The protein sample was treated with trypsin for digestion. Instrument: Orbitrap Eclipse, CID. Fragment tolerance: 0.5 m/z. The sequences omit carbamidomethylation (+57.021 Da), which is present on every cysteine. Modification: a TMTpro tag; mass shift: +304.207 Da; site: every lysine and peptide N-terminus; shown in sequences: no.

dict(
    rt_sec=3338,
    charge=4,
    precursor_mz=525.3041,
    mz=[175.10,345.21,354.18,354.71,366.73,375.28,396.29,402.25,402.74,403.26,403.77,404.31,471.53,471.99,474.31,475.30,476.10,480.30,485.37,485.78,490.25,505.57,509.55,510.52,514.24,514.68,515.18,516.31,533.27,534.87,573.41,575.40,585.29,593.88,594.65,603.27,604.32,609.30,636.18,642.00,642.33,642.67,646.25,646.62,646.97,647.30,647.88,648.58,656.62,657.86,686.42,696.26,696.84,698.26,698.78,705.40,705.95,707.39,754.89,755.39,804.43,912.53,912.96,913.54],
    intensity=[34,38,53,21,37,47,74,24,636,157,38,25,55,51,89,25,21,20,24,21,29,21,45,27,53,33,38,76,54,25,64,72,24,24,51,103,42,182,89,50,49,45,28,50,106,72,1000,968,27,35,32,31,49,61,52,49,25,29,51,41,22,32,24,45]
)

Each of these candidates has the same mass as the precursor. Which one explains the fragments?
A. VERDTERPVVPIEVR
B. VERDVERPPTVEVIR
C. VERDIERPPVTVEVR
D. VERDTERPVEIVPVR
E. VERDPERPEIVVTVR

E, VERDPERPEIVVTVR.

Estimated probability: 99%
Fragment ions: 175.10 (y1), 375.28 (y3), 474.31 (y4), 573.41 (y5), 686.42 (y6), 912.53 (y8), 647.88 (y11^2), 533.27 (b2), 804.43 (b4), 402.74 (b4^2), 609.30 (b13^3), 603.27 (b13-H2O^3), 636.18 (b14-H2O^3), 475.30 (y4+i)